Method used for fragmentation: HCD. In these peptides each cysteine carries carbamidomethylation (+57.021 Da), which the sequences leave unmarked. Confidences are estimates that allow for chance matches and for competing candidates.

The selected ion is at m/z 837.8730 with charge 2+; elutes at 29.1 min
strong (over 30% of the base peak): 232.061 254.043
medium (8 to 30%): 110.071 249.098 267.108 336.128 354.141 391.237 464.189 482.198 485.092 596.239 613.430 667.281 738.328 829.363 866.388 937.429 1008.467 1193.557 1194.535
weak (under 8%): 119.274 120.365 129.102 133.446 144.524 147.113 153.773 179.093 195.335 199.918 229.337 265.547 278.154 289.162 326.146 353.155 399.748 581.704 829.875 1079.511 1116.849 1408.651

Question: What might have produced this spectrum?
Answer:
1. [Acetyl]-SHSQGGAAAGSSEDLMK, probability 99%

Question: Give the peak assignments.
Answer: 147.113 [y1 +K]; 278.154 [y2 +M]; 391.237 [y3 +L]; 937.429 [y9]; 1008.467 [y10 +A]; 1079.511 [y11 +A]; 1193.557 [y13 +GG]; 1408.651 [y15 +SQ]; 267.108 [b2 +[Acetyl]-SH]; 354.141 [b3 +S]; 482.198 [b4 +Q]; 596.239 [b6 +GG]; 667.281 [b7 +A]; 738.328 [b8 +A]; 866.388 [b10 +AG]; 129.102 [y1-H2O]; 249.098 [b2-H2O]; 336.128 [b3-H2O]; 464.189 [b4-H2O]; 326.146 [a3]; 829.363 [prec-NH3++]; 353.155 [HSQ internal]; 110.071 [imm(H)]

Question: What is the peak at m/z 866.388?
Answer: You are looking at b10 at m/z 866.388, which corresponds to the first 10 residues (SHSQGGAAAG), charge 1+.

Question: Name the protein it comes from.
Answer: ADP-ribosylation factor-binding protein GGA1 (GGA1, Q9UJY5), residues 234 to 250.

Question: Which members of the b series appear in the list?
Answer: b2, b3, b4, b6, b7, b8 and b10.